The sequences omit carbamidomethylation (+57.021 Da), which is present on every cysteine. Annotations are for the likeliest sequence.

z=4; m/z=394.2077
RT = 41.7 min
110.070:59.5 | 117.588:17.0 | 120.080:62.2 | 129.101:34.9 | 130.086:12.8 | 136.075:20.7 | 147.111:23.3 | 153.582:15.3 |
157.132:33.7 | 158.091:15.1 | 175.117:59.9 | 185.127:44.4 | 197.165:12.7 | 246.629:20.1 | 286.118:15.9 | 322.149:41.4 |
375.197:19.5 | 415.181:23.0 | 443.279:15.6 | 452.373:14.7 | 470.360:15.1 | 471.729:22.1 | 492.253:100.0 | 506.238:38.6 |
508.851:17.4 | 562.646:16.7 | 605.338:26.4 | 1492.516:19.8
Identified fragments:
- 175.117: y(1)
- 375.197: y(3)
- 506.238: y(4)
- 322.149: y(5)++
- 415.181: y(7)++
- 471.729: y(8)++
- 158.091: y(1)-NH3
- 110.070: imm H
- 136.075: imm Y
What it could be:
- KYNLLIGEHMAER [0.99]
PTMs: none
Formula: C69H112N20O20S
Theoretical neutral mass: 1572.8082 Da
Share of listed intensity explained: 37%
Bond coverage: 6 of 12
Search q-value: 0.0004
From protein: Cell shape-determining protein MreB (mreB, A0A0K2G8L5)
Residues: 202-214
Order not fixed by the main ion series: K1-L5, G7-E8, A11-E12

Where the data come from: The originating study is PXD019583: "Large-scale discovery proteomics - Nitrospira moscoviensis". This sample is of Nitrospira moscoviensis origin. The sample: run type: fraction series; strain: M-1; genome: NZ_CP011801.1; material: cells; medium: NOB mineral salts medium with nitrite; setting: membrane bioreactor, steady state; extract: soluble protein fraction, high pH reversed-phase fractionated; fraction: high pH fraction 5. Digestion enzyme: trypsin. The experiment used Q Exactive as its mass spectrometer.